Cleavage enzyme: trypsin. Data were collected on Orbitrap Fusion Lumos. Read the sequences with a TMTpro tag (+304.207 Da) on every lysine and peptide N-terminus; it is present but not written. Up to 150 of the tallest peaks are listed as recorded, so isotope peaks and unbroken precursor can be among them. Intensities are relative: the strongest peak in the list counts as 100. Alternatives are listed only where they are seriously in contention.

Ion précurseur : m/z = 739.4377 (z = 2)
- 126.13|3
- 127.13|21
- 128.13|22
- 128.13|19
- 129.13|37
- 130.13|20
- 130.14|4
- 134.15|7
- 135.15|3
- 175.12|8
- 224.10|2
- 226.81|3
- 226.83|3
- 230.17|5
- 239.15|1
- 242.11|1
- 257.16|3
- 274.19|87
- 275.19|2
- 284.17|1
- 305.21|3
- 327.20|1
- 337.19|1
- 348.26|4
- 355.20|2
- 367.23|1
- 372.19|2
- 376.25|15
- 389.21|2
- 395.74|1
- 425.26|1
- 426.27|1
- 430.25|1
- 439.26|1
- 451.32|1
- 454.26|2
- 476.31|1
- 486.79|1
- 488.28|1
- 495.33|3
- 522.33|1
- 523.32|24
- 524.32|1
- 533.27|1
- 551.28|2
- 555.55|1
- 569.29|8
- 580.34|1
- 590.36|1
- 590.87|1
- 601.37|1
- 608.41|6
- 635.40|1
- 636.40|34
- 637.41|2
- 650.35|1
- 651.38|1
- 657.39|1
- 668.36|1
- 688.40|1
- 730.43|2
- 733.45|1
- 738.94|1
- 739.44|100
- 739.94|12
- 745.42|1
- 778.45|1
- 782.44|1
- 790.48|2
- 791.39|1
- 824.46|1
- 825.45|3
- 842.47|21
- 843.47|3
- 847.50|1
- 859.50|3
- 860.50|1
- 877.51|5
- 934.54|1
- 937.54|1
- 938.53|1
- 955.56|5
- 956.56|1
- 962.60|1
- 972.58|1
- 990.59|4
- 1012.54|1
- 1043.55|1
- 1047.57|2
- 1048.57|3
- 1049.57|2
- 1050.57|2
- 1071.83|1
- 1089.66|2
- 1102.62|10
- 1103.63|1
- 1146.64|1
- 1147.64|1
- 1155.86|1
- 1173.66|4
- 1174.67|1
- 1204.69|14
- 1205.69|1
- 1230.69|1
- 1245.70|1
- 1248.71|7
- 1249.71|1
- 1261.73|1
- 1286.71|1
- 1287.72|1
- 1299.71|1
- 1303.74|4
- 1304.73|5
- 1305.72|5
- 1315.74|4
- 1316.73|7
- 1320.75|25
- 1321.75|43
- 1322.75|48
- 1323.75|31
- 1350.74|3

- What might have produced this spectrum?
  AFLPGSLVDVR, secure, 99%

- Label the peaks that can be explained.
  175.12 -> y1; 274.19 -> y2; 389.21 -> y3; 488.28 -> y4; 601.37 -> y5; 688.40 -> y6; 745.42 -> y7; 842.47 -> y8; 955.56 -> y9; 1102.62 -> y10; 376.25 -> b1; 523.32 -> b2; 636.40 -> b3; 790.48 -> b5; 877.51 -> b6; 990.59 -> b7; 1089.66 -> b8; 1204.69 -> b9; 257.16 -> y2-NH3; 372.19 -> y3-NH3; 824.46 -> y8-H2O; 825.45 -> y8-NH3; 937.54 -> y9-H2O; 938.53 -> y9-NH3; 859.50 -> b6-H2O; 972.58 -> b7-H2O; 348.26 -> a1; 495.33 -> a2; 608.41 -> a3; 962.60 -> a7; 730.43 -> p-H2O(2+); 739.44 -> p(2+); 224.10 -> internal PGS-H2O; 242.11 -> internal PGS; 355.20 -> internal LPGS; 454.26 -> internal PGSLV; 569.29 -> internal PGSLVD; 305.21 -> tag ion; 126.13 -> reporter; 127.13 -> reporter; 128.13 -> reporter; 128.13 -> reporter; 129.13 -> reporter; 130.13 -> reporter; 130.14 -> reporter; 134.15 -> reporter; 135.15 -> reporter; 275.19 -> y2 13C; 524.32 -> b2 13C; 637.41 -> b3 13C; 739.94 -> p(2+) 13C; 843.47 -> y8 13C; 860.50 -> b6-H2O 13C; 956.56 -> y9 13C; 1103.63 -> y10 13C; 1205.69 -> b9 13C

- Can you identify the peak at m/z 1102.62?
  It is y10 at m/z 1102.62: the last 10 residues (FLPGSLVDVR), charge 1+.